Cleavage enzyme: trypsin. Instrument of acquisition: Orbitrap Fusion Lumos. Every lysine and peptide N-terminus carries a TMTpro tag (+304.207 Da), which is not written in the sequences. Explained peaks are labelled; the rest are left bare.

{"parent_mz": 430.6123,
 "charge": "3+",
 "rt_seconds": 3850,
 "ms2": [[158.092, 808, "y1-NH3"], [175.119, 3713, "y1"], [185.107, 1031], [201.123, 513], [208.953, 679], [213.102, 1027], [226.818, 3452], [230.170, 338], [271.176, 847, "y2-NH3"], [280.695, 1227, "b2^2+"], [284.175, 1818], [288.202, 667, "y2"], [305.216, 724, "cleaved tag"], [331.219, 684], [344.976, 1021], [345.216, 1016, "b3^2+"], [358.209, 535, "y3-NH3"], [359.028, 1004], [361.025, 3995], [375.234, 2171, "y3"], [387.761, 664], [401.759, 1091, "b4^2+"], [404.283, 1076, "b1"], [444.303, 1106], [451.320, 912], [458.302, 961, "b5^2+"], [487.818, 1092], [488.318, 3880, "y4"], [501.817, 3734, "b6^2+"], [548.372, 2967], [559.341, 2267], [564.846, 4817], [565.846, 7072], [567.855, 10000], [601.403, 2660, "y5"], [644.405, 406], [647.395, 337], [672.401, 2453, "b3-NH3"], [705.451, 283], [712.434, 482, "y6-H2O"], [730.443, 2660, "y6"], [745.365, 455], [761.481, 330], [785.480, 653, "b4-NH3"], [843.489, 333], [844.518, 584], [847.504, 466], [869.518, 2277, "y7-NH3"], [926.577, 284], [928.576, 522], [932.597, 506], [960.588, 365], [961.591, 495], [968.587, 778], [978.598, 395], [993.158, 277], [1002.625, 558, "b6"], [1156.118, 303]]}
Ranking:
- VREILSLR 99%
PTMs: only the fixed ones
Elemental formula: C51[13C]7H105N15[15N]2O15
Error: -0.1 ppm
Share of listed intensity explained: 39%
Cleavages seen: 7 of 7
Observed mass: 1288.815 Da